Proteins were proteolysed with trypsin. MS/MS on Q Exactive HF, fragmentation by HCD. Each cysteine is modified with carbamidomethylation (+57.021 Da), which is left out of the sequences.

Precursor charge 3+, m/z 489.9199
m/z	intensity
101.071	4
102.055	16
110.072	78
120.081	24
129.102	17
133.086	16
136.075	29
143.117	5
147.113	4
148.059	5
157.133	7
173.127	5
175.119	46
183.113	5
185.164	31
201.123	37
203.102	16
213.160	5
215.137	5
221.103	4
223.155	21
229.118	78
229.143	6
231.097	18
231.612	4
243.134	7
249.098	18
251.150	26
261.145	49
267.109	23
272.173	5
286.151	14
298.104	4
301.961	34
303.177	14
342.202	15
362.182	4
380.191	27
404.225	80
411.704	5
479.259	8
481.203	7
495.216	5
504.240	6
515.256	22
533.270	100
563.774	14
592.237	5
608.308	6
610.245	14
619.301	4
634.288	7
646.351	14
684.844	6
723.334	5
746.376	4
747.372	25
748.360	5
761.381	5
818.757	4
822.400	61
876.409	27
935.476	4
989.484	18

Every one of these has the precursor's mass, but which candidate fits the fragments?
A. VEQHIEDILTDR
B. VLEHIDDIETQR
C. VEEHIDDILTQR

Final answer: B, VLEHIDDIETQR. Number of matched b and y ions: 3 for A, 16 for B and 8 for C.

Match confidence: 99%
Marked peaks: 175.119 y1; 303.177 y2; 404.225 y3; 533.270 y4; 646.351 y5; 761.381 y6; 876.409 y7; 989.484 y8; 563.774 y9²⁺; 684.844 y11²⁺; 213.160 b2; 342.202 b3; 479.259 b4; 822.400 b7; 411.704 b7²⁺; 935.476 b8; 286.151 y2-NH3; 515.256 y4-H2O; 619.301 y10-H2O²⁺; 185.164 a2; 201.123 int(ID-CO); 203.102 int(ET-CO); 215.137 int(LE-CO); 223.155 int(HI-CO); 229.118 int(ID); 231.097 int(ET); 243.134 int(LE); 249.098 int(EH-H2O); 251.150 int(HI); 267.109 int(EH); 362.182 int(LEH-H2O); 380.191 int(LEH); 481.203 int(HIDD); 495.216 int(EHID); 101.071 imm Q; 102.055 imm E; 110.072 imm H